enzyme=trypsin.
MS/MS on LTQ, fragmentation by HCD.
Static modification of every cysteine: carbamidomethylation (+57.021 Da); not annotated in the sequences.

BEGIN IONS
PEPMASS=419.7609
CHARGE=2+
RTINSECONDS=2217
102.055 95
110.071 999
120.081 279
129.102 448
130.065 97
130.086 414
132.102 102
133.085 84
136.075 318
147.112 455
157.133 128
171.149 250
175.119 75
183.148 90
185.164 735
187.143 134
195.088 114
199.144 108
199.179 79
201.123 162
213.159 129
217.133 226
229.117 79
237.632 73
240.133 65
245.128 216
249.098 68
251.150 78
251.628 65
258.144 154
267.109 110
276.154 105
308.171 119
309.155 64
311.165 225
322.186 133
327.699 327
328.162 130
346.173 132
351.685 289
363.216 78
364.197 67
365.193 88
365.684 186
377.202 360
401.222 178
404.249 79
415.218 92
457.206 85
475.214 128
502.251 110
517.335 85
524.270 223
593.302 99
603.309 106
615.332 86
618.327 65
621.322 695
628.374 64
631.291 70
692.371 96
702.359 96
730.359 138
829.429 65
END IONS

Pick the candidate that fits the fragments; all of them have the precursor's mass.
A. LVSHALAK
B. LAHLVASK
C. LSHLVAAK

(B)

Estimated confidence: very high, 98%
What each peak is: [(110.07, "Imm-H"), (129.10, "y1-H2O+"), (130.09, "y1-NH3+"), (147.11, "y1+"), (157.13, "a2+"), (240.13, "int VAS-H2O"), (258.14, "int VAS"), (322.19, "b3+"), (327.70, "y6++"), (363.22, "y7++"), (404.25, "y4+"), (517.34, "y5+")]